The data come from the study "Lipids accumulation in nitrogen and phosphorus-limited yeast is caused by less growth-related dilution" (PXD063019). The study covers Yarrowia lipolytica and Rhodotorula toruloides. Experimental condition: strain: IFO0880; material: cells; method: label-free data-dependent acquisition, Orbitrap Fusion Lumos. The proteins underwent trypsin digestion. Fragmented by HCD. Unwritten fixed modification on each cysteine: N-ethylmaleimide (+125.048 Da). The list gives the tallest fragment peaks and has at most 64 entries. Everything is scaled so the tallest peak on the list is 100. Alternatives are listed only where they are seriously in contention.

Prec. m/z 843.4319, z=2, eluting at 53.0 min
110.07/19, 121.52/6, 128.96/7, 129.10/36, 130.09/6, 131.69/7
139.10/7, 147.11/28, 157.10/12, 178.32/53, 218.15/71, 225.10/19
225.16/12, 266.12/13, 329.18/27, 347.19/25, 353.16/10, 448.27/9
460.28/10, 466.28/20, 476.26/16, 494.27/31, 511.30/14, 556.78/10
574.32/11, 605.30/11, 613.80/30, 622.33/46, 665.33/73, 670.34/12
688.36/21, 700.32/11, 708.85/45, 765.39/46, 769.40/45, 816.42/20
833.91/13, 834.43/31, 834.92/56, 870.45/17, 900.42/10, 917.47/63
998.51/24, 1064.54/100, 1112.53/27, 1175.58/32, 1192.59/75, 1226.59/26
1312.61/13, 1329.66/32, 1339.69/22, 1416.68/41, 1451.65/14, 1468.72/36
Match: GVLSHQFTQNNLEAK
ID confidence: secure, 99%
Also possible: nothing close
Modified residues: none; Elemental formula: C73H116N22O24; Error: -2.4 ppm; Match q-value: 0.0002; Termini: one end was not made by the enzyme; Residues whose order the peaks leave open: G1-V2
Fragment matches:
110.07  H immonium
129.10  a2
130.09  y1-NH3
147.11  y1
157.10  b2
218.15  y2
225.10  SH internal
266.12  HQ internal
329.18  y3-H2O
347.19  y3
353.16  SHQ internal
460.28  y4
476.26  b5-H2O
494.27  b5
556.78  b10^2+
574.32  y5
605.30  b6-NH3
613.80  b11^2+
622.33  b6
665.33  y11^2+
670.34  b12^2+
688.36  y6
708.85  y12^2+
765.39  y13^2+
769.40  b7
816.42  y7
834.43  p-H2O^2+
834.92  p-NH3^2+
870.45  b8
917.47  y8
998.51  b9
1064.54  y9
1112.53  b10
1175.58  y10-NH3
1192.59  y10
1226.59  b11
1329.66  y11
1339.69  b12
1416.68  y12
1468.72  b13